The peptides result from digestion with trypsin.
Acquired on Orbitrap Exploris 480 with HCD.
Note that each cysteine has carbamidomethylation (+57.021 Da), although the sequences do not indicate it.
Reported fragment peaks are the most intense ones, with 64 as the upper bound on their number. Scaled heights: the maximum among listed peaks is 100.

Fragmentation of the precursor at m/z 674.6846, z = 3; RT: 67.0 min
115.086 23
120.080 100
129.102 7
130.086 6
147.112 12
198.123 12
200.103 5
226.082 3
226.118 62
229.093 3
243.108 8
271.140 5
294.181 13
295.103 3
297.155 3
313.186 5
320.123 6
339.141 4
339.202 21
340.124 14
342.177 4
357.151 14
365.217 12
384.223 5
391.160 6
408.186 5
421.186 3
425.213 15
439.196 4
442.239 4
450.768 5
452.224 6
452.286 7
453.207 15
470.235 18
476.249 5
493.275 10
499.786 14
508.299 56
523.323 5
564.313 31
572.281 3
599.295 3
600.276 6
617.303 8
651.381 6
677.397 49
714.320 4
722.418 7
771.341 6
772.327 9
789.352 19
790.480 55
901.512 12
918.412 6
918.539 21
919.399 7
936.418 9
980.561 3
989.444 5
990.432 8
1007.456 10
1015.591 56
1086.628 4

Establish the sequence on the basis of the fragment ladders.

For precursor m/z 674.6846 and charge 3+: neutral mass 2021.032 Da.

y ladder, starting at 19.018 for water plus a proton, read from the C-terminus:
y1 147.112: +128.094 = K
y2 294.181: +147.069 = F
y3 365.217: +71.036 = A
y4 493.275: +128.058 = Q
y5 564.313: +71.038 = A
y6 677.397: +113.084 = L/I
y7 790.480: +113.083 = L/I
y8 918.539: +128.059 = Q
y9 1015.591: +97.052 = P
y10 1086.628: +71.037 = A
Intact peptide (MH+) less the final y ion: 935.41 = a gap that this step does not resolve

The b ions, taken from the N-terminus, build up from a proton (1.007):
b2 243.108: +242.101 = a gap (could be N + Q, in either order)
b3 357.151: +114.043 = N
b4 470.235: +113.084 = L/I
b5 617.303: +147.068 = F
b7 789.352: +172.049 = a gap (could be D + G, in either order)
b8 936.418: +147.066 = F
b9 1007.456: +71.038 = A

Combined: [242.101]NLF[172.049]FAPQLLAQAFK. These steps give only the mass of each gap. Read L as L or I.

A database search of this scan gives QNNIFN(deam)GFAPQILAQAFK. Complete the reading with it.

242.101: QN, 242.102 by calculation
172.049: N(deam)G, 172.048 by calculation
Calculated mass 2021.037 Da; observed 2021.032 Da.

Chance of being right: 95%
Explained peaks: [(147.11, "y(1)"), (294.18, "y(2)"), (365.22, "y(3)"), (493.28, "y(4)"), (564.31, "y(5)"), (677.40, "y(6)"), (339.20, "y(6)++"), (790.48, "y(7)"), (918.54, "y(8)"), (1015.59, "y(9)"), (508.30, "y(9)++"), (1086.63, "y(10)"), (243.11, "b(2)"), (357.15, "b(3)"), (470.24, "b(4)"), (617.30, "b(5)"), (789.35, "b(7)"), (936.42, "b(8)"), (1007.46, "b(9)"), (129.10, "y(1)-H2O"), (130.09, "y(1)-NH3"), (476.25, "y(4)-NH3"), (901.51, "y(8)-NH3"), (499.79, "y(9)-NH3++"), (226.08, "b(2)-NH3"), (339.14, "b(3)-H2O"), (340.12, "b(3)-NH3"), (452.22, "b(4)-H2O"), (453.21, "b(4)-NH3"), (599.30, "b(5)-H2O"), (600.28, "b(5)-NH3"), (714.32, "b(6)-H2O"), (771.34, "b(7)-H2O"), (772.33, "b(7)-NH3"), (918.41, "b(8)-H2O"), (919.40, "b(8)-NH3"), (989.44, "b(9)-H2O"), (990.43, "b(9)-NH3"), (442.24, "a(4)"), (198.12, "int(PQ-CO)"), (200.10, "int(AQ)"), (226.12, "int(PQ)"), (229.09, "int(NN)"), (271.14, "int(AQA)"), (297.16, "int(APQ)"), (313.19, "int(LAQ)"), (320.12, "int(FN(deam)G)"), (342.18, "int(NNI)"), (384.22, "int(LAQA)"), (391.16, "int(N(deam)GFA)"), (452.29, "int(PQIL)"), (523.32, "int(PQILA)"), (651.38, "int(PQILAQ)"), (120.08, "imm F")]